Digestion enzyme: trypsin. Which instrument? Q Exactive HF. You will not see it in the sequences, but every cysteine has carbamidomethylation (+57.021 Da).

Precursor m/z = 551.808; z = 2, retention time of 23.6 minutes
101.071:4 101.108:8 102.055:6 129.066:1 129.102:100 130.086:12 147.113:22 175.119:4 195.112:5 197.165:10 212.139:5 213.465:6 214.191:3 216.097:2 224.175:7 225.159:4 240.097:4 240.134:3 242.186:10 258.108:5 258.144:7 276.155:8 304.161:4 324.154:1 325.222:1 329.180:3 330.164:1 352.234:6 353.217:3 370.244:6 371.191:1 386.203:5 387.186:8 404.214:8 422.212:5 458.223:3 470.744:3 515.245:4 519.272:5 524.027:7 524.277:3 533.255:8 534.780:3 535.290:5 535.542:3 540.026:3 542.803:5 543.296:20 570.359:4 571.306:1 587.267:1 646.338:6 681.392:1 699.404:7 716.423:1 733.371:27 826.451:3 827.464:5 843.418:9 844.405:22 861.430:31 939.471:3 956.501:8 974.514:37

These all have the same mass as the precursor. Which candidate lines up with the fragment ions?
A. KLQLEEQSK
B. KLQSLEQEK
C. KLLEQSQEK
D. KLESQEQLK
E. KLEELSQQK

Option B: KLQSLEQEK. Ion matches (b and y): 7 for A, 14 for B, 9 for C, 7 for D and 5 for E.

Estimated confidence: confident, 99%
Annotation: Imm-Q = 101.07, a1 = 101.11, Imm-E = 102.06, y1-18 = 129.10, y1-17 = 130.09, y1 = 147.11, a2 = 214.19, int QS = 216.10, b2-18 = 224.18, b2-17 = 225.16, int EQ-18 = 240.10, b2 = 242.19, int EQ = 258.11, y2-18 = 258.14, y2 = 276.16, int LQS = 329.18, int SLE = 330.16, b3-18 = 352.23, b3-17 = 353.22, b3 = 370.24, int LEQ = 371.19, y3-18 = 386.20, y3-17 = 387.19, y3 = 404.21, y7-18^2 = 422.21, int QSLE = 458.22, y4-18 = 515.25, y4 = 533.26, prec-18^2 = 542.80, prec-17^2 = 543.30, b5 = 570.36, y5 = 646.34, b6-18 = 681.39, b6 = 699.40, y6 = 733.37, b7 = 827.46, y7-18 = 843.42, y7-17 = 844.41, y7 = 861.43, b8-17 = 939.47, b8 = 956.50, y8 = 974.51